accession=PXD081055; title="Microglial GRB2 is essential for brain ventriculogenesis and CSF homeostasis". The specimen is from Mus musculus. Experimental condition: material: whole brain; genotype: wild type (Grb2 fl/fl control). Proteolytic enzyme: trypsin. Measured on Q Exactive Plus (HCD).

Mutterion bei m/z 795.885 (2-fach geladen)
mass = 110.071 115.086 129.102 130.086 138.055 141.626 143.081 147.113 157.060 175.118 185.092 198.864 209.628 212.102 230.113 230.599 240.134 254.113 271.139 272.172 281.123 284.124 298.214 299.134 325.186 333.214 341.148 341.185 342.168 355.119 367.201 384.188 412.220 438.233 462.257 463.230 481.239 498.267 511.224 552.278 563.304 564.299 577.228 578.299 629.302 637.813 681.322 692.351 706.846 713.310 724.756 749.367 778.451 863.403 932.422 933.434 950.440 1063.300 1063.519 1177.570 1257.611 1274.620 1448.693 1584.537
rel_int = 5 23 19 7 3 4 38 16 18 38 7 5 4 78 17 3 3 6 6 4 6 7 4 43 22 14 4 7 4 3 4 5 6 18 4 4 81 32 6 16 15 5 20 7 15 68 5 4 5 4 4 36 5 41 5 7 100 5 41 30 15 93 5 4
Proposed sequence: AASSPNLSNGETESVK
Est. probability: 99%
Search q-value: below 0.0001 | Order not shown by the fragments: S14-V15
Assigned peaks:
y9+ 950.44
y12+ 1274.62
b3-H2O+ 212.10
y12++ 637.81
b4-H2O+ 299.13
y8+ 863.40
y10+ 1063.52
b2+ 143.08
y7+ 749.37
y11+ 1177.57
a2+ 115.09
internal PNL 325.19
y1-H2O+ 129.10
b3+ 230.11
y1+ 147.11
y5+ 563.30
y12-NH3++ 629.30
y12-NH3+ 1257.61
y3+ 333.21
y1-NH3+ 130.09
internal SP 185.09
internal SPNL 412.22
y14+ 1448.69
y13++ 681.32
y9-H2O+ 932.42
y6+ 692.35
y4+ 462.26